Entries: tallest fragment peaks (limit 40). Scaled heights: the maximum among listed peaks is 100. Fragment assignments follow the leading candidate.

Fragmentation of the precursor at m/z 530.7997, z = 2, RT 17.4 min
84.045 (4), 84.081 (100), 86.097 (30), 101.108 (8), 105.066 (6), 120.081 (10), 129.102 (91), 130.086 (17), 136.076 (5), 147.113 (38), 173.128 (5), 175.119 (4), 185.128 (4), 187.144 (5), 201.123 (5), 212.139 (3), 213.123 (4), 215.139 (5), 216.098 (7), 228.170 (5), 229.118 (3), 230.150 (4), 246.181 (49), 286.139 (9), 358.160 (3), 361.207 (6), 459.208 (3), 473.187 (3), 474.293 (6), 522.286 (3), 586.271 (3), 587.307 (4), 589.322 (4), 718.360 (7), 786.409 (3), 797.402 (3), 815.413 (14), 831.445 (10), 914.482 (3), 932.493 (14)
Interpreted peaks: K-NH3 immonium 84.081 | y1-H2O 129.102 | y2 246.181 | y1 147.113 | L/I immonium 86.097 | y1-NH3 130.086 | b7 815.413 | y8 932.493 | y7 831.445 | a1 101.108 | y6 718.360 | y3 361.207 | y4 474.293 | y2-H2O 228.170 | internal DI-CO 201.123 | internal TI-CO 187.144 | internal TI 215.139 | b2 230.150 | y5 589.322 | b5 587.307 | b2-NH3 213.123 | E-H2O immonium 84.045 | internal TIED 459.208 | internal EDID 473.187 | b8 914.482 | internal DI 229.118 | precursor-NH3 2+ 522.286 | b2-H2O 212.139 | internal IED 358.160 | b7-H2O 797.402
Best candidate: KTIEDIDVK
Probability: 99%
Next best: none close
Mods: none
Formula: C46H81N11O17
Theoretical neutral mass: 1059.5812 Da
Precursor mass error: +3.4 ppm
Matched intensity: 89%
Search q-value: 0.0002
Precursor neutral mass: 1059.585 Da

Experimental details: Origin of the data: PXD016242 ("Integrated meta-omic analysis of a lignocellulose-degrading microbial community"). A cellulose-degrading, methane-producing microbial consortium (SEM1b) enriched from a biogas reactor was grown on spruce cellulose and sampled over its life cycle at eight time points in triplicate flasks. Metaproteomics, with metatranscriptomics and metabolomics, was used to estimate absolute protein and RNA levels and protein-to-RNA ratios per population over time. The peptides come from proteins digested with trypsin. Measured on Q Exactive (HCD).